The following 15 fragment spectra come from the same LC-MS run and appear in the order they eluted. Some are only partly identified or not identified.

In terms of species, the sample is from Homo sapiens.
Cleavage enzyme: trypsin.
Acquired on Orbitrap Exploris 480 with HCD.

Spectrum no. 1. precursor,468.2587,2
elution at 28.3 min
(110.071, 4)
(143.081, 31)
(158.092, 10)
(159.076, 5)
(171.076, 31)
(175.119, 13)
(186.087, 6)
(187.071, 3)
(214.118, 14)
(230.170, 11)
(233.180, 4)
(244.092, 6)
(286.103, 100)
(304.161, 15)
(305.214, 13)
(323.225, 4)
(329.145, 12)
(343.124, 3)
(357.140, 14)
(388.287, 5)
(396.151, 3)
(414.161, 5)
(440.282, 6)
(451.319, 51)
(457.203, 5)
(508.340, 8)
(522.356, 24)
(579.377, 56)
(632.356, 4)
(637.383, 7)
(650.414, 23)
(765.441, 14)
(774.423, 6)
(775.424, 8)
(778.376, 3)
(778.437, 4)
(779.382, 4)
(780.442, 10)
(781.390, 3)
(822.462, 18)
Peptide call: DGSPGAK(tmtpro), 0.85
Modifications: a TMTpro tag on K7 | Formula: C33[13C]7H67N9[15N]2O14 | Matched intensity: 31% | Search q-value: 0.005 | Order not fixed by the main ion series: D1-P4
Fragment ions: 451.319 y1 | 522.356 y2 | 579.377 y3 | 357.140 b4 | 414.161 b5 | 396.151 b5-H2O | 329.145 a4 | 305.214 tag ion

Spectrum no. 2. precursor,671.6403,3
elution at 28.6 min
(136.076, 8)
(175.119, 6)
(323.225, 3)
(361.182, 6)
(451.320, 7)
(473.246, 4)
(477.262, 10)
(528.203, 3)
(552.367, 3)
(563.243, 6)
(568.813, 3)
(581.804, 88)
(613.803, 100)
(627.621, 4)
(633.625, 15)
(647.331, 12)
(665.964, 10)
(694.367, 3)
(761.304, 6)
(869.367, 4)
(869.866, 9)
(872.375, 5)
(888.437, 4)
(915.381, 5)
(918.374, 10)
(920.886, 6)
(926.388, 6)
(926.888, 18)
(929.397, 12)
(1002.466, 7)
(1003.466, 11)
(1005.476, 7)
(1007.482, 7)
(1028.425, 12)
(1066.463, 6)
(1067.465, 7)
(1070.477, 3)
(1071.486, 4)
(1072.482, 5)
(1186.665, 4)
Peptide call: (tmtpro)-GDP(ox)GPSGPP(ox)GPP(ox)GDDGER, 0.40
Fragment ions: 175.119 y1 | 361.182 y3 | 761.304 y7 | 915.381 y9 | 1028.425 y10 | 563.243 y11(2+) | 477.262 b2 | 647.331 b4 | 888.437 b7 | 665.964 precursor-NH3(3+)

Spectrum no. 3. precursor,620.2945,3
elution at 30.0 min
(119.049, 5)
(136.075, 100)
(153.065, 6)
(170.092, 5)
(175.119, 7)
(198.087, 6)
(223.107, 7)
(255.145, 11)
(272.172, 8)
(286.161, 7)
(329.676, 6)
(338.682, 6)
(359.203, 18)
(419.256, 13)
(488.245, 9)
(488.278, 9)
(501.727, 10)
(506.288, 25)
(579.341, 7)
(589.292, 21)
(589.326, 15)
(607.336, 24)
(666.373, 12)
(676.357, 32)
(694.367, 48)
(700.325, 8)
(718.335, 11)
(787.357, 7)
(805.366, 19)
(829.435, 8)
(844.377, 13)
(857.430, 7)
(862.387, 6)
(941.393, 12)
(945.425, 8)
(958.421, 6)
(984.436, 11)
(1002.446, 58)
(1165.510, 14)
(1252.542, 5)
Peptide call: unassigned

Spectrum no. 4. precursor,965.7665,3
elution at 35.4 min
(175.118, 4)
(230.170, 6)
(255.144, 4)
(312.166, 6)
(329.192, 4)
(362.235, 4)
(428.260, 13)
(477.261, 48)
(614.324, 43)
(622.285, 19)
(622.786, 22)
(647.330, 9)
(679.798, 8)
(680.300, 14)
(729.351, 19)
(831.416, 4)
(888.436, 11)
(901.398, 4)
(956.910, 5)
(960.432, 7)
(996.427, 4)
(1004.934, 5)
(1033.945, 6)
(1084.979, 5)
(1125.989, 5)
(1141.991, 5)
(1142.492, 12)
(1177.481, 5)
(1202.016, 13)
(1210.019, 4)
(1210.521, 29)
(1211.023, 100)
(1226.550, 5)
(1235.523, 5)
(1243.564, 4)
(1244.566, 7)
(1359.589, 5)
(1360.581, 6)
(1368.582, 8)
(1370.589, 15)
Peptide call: (tmtpro)-GDP(ox)GPSGPP(ox)GPP(ox)GDDGERGDDGEVGPR, 0.60
Fragment ions: 175.118 y1 | 329.192 y3 | 428.260 y4 | 614.324 y6 | 729.351 y7 | 901.398 y9 | 1243.564 y12 | 622.285 y12(2+) | 679.798 y13(2+) | 1210.019 y25(2+) | 362.235 b1 | 477.261 b2 | 647.330 b4 | 831.416 b6 | 888.436 b7 | 255.144 y2-NH3 | 312.166 y3-NH3 | 622.786 y12(2+)+i | 1244.566 y12+i

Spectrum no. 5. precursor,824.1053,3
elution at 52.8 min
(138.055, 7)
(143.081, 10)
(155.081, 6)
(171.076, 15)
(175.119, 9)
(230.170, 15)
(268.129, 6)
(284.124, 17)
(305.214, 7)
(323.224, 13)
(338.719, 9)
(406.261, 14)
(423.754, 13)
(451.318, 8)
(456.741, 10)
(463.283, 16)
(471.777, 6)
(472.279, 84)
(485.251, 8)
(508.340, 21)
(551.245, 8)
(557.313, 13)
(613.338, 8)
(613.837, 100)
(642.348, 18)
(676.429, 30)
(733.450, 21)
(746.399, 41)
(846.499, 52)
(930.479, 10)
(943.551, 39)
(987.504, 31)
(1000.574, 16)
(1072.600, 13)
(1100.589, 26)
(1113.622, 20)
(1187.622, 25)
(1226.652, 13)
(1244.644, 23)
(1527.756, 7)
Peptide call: (tmtpro)-TGP(ox)P(ox)GPSGISGP(ox)P(ox)GPP(ox)GPAGK(tmtpro), 0.75
Fragment ions: 451.318 y1 | 508.340 y2 | 676.429 y4 | 338.719 y4(2+) | 733.450 y5 | 846.499 y6 | 423.754 y6(2+) | 943.551 y7 | 472.279 y7(2+) | 1000.574 y8 | 1113.622 y9 | 557.313 y9(2+) | 613.837 y10(2+) | 642.348 y11(2+) | 406.261 b1 | 463.283 b2 | 746.399 b5 | 930.479 b7 | 987.504 b8 | 1100.589 b9 | 1187.622 b10 | 1244.644 b11 | 1527.756 b14 | 1072.600 a9 | 143.081 int. GP(ox)-CO | 155.081 int. GP | 171.076 int. GP(ox) | 268.129 int. P(ox)GP | 284.124 int. GP(ox)P(ox) | 551.245 int. P(ox)P(ox)GPP(ox)G | 305.214 tag ion

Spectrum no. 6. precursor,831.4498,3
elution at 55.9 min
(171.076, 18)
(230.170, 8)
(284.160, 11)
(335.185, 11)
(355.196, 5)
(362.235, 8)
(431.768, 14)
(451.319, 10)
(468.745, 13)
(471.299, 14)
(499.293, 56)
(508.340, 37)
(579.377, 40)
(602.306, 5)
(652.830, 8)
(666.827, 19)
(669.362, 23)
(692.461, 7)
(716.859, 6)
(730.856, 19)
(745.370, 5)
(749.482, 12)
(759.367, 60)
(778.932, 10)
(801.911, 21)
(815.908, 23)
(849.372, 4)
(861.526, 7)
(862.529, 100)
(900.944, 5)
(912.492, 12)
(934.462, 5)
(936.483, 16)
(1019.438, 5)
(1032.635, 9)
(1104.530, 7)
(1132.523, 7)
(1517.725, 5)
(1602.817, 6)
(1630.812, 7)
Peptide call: (tmtpro)-GHP(ox)GPP(ox)GPP(ox)GEQGLP(ox)GLAGK(tmtpro), 0.65
Fragment ions: 451.319 y1 | 508.340 y2 | 579.377 y3 | 692.461 y4 | 749.482 y5 | 862.529 y6 | 431.768 y6(2+) | 1032.635 y8 | 778.932 y13(2+) | 912.492 y16(2+) | 362.235 b1 | 499.293 b2 | 669.362 b4 | 335.185 b4(2+) | 936.483 b7 | 468.745 b7(2+) | 602.306 b10(2+) | 666.827 b11(2+) | 730.856 b12(2+) | 1517.725 b13 | 759.367 b13(2+) | 1630.812 b14 | 815.908 b14(2+) | 900.944 b16(2+) | 471.299 a2 | 1602.817 a14 | 171.076 int. P(ox)G | 284.160 int. GLP(ox) | 355.196 int. P(ox)GLA

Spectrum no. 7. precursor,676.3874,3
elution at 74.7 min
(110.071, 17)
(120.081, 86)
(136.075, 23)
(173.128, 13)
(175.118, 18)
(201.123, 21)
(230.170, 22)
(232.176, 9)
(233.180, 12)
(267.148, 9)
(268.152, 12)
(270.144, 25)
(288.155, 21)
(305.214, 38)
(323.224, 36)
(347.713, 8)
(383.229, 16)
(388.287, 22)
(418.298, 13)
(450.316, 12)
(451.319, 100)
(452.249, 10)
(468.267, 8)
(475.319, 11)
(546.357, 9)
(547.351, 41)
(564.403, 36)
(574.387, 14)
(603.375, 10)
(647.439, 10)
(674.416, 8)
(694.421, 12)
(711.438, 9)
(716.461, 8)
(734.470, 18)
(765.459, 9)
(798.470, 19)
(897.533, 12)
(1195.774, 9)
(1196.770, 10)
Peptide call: K(tmtpro)NFATSLYSM(ox)IK(tmtpro), 0.85
Modifications: a TMTpro tag on K1, oxidation on M10 and a TMTpro tag on K12 | Formula: C80[13C]14H153N17[15N]4O25S | Matched intensity: 60% | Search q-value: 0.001 | Order not fixed by the main ion series: K1-N2, T5-Y8
Fragment ions: 451.319 y1 | 564.403 y2 | 711.438 y3 | 798.470 y4 | 547.351 b2 | 694.421 b3 | 347.713 b3(2+) | 765.459 b4 | 383.229 b4(2+) | 647.439 y3-CH4SO | 734.470 y4-CH4SO | 897.533 y5-CH4SO | 468.267 b6-H2O(2+) | 173.128 int. SL-CO | 201.123 int. SL | 120.081 imm F | 136.075 imm Y | 305.214 tag ion

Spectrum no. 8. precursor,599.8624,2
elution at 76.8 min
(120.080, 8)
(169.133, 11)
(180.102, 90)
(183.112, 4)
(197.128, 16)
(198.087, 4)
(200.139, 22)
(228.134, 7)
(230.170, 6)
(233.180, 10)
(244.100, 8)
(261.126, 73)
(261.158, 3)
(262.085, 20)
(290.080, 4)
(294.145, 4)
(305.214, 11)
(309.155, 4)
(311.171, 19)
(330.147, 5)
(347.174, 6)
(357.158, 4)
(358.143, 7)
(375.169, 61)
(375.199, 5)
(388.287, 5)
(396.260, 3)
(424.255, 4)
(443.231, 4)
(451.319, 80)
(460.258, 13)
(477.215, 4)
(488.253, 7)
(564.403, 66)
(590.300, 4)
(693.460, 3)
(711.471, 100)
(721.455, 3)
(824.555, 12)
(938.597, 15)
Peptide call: LM(ox)NIFLK(tmtpro), 0.99
Modifications: oxidation on M2 and a TMTpro tag on K7 | Formula: C50[13C]7H96N10[15N]2O13S | Matched intensity: 76% | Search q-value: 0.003 | Order not fixed by the main ion series: L1-M2
Fragment ions: 451.319 y1 | 564.403 y2 | 711.471 y3 | 824.555 y4 | 938.597 y5 | 261.126 b2 | 375.169 b3 | 488.253 b4 | 693.460 y3-H2O | 197.128 b2-CH4SO | 311.171 b3-CH4SO | 357.158 b3-H2O | 358.143 b3-NH3 | 424.255 b4-CH4SO | 347.174 a3 | 460.258 a4 | 200.139 int. NI-CO | 228.134 int. NI | 261.158 int. IF | 262.085 int. M(ox)N | 120.080 imm F | 305.214 tag ion

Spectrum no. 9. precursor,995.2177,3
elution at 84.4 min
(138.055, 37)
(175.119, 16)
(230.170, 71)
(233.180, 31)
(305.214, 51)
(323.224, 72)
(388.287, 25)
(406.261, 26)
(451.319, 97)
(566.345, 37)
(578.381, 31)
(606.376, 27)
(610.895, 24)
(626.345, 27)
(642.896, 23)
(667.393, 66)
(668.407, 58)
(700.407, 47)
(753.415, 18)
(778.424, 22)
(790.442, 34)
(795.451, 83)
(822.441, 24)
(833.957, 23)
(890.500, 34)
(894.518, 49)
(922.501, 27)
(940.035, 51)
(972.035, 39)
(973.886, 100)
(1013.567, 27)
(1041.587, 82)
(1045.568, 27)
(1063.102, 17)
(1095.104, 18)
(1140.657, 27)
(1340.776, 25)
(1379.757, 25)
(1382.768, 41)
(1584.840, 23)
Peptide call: (tmtpro)-TTVM(ox)VK(tmtpro)N(deam)EDSLVFVQTDK(tmtpro), 0.99
Modifications: a TMTpro tag on the N-terminus, oxidation on M4, a TMTpro tag on K6, deamidation on N7 and a TMTpro tag on K18 | Formula: C113[13C]21H222N24[15N]6O42S | Matched intensity: 61% | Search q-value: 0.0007 | Order not fixed by the main ion series: T2-V3, V5-K6, E8-D9, S10-L11
Fragment ions: 451.319 y1 | 566.345 y2 | 667.393 y3 | 795.451 y4 | 894.518 y5 | 1041.587 y6 | 1140.657 y7 | 1340.776 y9 | 1584.840 y11 | 406.261 b1 | 606.376 b3 | 753.415 b4 | 642.896 b6(2+) | 700.407 b7(2+) | 822.441 b9(2+) | 922.501 b11(2+) | 972.035 b12(2+) | 1045.568 b13(2+) | 1095.104 b14(2+) | 778.424 y4-NH3 | 578.381 a3 | 973.886 precursor-CH4SO(3+) | 305.214 tag ion

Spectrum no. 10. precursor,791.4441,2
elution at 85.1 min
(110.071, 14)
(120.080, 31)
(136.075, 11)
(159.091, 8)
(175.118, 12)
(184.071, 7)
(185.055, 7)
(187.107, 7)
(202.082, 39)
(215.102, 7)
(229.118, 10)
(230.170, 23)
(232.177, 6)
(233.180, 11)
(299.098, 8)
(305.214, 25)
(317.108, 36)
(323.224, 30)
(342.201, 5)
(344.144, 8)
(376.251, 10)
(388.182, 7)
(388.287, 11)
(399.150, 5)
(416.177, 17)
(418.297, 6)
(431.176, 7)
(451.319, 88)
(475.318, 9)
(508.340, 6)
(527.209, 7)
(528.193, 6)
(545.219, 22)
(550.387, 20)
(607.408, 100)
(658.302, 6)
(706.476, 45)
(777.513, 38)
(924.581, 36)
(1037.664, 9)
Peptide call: NSDVEIFAVGVK(tmtpro), 0.99
Modifications: a TMTpro tag on K12 | Formula: C65[13C]7H117N15[15N]2O22 | Matched intensity: 80% | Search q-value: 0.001 | Order not fixed by the main ion series: N1-S2
Fragment ions: 451.319 y1 | 550.387 y2 | 607.408 y3 | 706.476 y4 | 777.513 y5 | 924.581 y6 | 1037.664 y7 | 202.082 b2 | 317.108 b3 | 416.177 b4 | 545.219 b5 | 658.302 b6 | 184.071 b2-H2O | 185.055 b2-NH3 | 299.098 b3-H2O | 399.150 b4-NH3 | 527.209 b5-H2O | 528.193 b5-NH3 | 388.182 a4 | 187.107 int. DV-CO | 215.102 int. DV | 229.118 int. VE | 342.201 int. VEI | 344.144 int. DVE | 431.176 int. SDVE | 120.080 imm F | 305.214 tag ion

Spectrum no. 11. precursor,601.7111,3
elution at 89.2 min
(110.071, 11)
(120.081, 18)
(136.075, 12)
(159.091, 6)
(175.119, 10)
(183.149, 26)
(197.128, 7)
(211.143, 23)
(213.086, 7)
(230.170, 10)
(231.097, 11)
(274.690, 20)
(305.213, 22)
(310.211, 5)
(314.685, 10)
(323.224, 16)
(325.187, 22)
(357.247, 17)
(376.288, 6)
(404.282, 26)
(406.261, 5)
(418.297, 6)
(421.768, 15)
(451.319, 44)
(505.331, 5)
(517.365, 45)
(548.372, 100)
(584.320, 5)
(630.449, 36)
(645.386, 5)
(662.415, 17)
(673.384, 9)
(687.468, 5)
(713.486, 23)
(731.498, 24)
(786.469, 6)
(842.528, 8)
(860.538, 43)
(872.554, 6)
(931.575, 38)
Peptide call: (tmtpro)-VLLTEAPLNPK(tmtpro), 0.99
Modifications: a TMTpro tag on the N-terminus and a TMTpro tag on K11 | Formula: C71[13C]14H145N15[15N]4O22 | Matched intensity: 76% | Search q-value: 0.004 | Order not fixed by the main ion series: P7-L8
Fragment ions: 451.319 y1 | 548.372 y2 | 274.690 y2(2+) | 662.415 y3 | 872.554 y5 | 404.282 b1 | 517.365 b2 | 630.449 b3 | 731.498 b4 | 860.538 b5 | 931.575 b6 | 645.386 y3-NH3 | 713.486 b4-H2O | 842.528 b5-H2O | 376.288 a1 | 183.149 int. PL-CO | 211.143 int. PL | 213.086 int. TE-H2O | 231.097 int. TE | 325.187 int. PLN | 305.213 tag ion

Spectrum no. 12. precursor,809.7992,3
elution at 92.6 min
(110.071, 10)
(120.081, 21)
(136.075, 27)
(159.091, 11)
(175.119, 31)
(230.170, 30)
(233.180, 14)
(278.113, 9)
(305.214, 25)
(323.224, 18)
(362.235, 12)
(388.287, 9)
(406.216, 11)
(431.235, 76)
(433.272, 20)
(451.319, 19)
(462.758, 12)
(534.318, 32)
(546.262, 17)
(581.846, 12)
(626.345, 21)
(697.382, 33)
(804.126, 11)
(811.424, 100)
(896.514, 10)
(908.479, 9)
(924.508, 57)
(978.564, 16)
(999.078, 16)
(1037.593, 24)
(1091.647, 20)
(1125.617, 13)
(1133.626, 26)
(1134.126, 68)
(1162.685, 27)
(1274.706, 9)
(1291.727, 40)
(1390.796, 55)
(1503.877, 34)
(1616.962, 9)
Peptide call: no confident match

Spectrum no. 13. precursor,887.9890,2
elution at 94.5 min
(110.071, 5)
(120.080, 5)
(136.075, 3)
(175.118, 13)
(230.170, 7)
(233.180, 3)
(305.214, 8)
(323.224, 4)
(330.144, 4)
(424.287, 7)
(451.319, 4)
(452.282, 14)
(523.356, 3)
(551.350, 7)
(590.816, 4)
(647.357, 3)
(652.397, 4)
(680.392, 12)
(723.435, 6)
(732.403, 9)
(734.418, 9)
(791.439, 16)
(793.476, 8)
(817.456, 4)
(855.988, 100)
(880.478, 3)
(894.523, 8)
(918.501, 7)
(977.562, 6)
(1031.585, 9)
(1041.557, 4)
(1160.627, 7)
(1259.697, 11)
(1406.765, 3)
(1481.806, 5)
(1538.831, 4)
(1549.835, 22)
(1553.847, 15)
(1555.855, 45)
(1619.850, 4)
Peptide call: (tmtpro)-FVELTM(ox)PYSVIR, 0.99
Modifications: a TMTpro tag on the N-terminus and oxidation on M6 | Formula: C76[13C]7H132N16[15N]2O22S | Matched intensity: 60% | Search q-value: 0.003 | Order not fixed by the main ion series: P7-I11
Fragment ions: 175.118 y1 | 734.418 y6 | 452.282 b1 | 551.350 b2 | 680.392 b3 | 793.476 b4 | 894.523 b5 | 1041.557 b6 | 817.456 y7-CH4SO | 918.501 y8-CH4SO | 1031.585 y9-CH4SO | 1160.627 y10-CH4SO | 1259.697 y11-CH4SO | 977.562 b6-CH4SO | 424.287 a1 | 523.356 a2 | 652.397 a3 | 855.988 precursor-CH4SO(2+) | 120.080 imm F | 136.075 imm Y | 305.214 tag ion

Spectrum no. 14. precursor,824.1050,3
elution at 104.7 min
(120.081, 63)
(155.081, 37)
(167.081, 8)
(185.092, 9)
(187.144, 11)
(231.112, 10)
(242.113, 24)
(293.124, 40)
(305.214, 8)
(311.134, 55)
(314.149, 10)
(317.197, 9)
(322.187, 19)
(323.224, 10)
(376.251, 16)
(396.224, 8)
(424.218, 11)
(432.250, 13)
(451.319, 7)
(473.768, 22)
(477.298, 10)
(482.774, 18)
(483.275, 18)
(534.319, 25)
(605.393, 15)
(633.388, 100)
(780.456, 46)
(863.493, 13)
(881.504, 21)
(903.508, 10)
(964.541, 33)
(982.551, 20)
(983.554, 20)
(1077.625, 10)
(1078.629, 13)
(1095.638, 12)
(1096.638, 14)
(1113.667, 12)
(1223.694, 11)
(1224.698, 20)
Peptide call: no confident match

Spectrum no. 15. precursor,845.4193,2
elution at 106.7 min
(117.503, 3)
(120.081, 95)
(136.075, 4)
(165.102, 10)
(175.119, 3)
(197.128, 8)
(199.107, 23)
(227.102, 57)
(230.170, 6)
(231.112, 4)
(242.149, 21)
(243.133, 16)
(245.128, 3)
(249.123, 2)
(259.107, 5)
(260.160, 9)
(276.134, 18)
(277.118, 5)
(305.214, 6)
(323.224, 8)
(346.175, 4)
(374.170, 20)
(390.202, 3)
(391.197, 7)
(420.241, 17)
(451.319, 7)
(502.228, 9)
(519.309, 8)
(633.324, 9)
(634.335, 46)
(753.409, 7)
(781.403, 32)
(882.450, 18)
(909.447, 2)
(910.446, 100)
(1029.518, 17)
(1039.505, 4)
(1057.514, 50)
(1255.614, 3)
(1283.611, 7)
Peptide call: (tmtpro)-DVN(deam)FEFPEFQL, 0.99
Modifications: a TMTpro tag on the N-terminus and deamidation on N3 | Formula: C74[13C]7H113N13[15N]2O24 | Matched intensity: 90% | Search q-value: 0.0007 | Order not fixed by the main ion series: P7-E8, Q10-L11
Fragment ions: 260.160 y2 | 633.324 y5 | 420.241 b1 | 519.309 b2 | 634.335 b3 | 781.403 b4 | 910.446 b5 | 1057.514 b6 | 1283.611 b8 | 242.149 y2-H2O | 243.133 y2-NH3 | 390.202 y3-NH3 | 1039.505 b6-H2O | 753.409 a4 | 882.450 a5 | 1029.518 a6 | 1255.614 a8 | 199.107 int. PE-CO | 227.102 int. PE | 245.128 int. FP | 249.123 int. FE-CO | 259.107 int. FE-H2O | 276.134 int. FQ | 277.118 int. FE | 374.170 int. EFP | 502.228 int. PEFQ | 120.081 imm F | 305.214 tag ion